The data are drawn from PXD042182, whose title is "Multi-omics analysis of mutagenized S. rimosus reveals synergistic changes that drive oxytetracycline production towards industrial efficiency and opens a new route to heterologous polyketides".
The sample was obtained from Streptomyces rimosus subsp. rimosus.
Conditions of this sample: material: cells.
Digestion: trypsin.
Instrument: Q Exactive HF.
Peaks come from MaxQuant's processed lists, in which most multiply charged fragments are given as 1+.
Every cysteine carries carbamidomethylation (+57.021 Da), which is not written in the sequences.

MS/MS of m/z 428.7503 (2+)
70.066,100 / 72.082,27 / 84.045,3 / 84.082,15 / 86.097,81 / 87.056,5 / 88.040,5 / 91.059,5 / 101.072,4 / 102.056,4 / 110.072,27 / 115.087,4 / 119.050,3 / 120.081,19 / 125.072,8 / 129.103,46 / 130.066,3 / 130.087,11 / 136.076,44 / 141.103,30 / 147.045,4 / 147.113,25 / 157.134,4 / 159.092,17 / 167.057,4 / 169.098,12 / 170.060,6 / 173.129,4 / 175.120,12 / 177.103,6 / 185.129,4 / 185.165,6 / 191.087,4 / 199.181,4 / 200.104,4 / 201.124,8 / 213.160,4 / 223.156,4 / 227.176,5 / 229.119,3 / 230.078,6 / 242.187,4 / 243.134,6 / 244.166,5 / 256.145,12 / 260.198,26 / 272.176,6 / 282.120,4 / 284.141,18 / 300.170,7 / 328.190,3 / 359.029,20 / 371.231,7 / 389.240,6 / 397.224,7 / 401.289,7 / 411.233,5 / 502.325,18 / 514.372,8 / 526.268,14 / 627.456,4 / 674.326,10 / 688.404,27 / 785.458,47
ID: APWLEIK (confidence 99%)
Modifications: none | Elemental formula: C42H65N9O10 | Error: +0.7 ppm | Share of listed intensity explained: 64% | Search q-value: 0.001 | Source protein: Methionine--tRNA ligase (metG, A0ABY3Z3T8) | Neutral mass: 855.486 Da | Order not shown by the fragments: none
Ions assigned: 70.066 (imm(P)), 84.045 (imm(E-H2O)), 84.082 (imm(K-NH3)), 86.097 (imm(L/I)), 102.056 (imm(E)), 129.103 (y1-H2O), 130.087 (y1-NH3), 141.103 (a2), 147.113 (y1), 159.092 (imm(W)), 169.098 (b2), 242.187 (y2-H2O), 243.134 (internal LE), 256.145 (internal PW-CO), 260.198 (y2), 272.176 (internal WL-CO), 284.141 (internal PW), 300.170 (internal WL), 371.231 (y3-H2O), 389.240 (y3), 397.224 (internal PWL), 502.325 (y4), 526.268 (internal PWLE), 688.404 (y5), 785.458 (y6)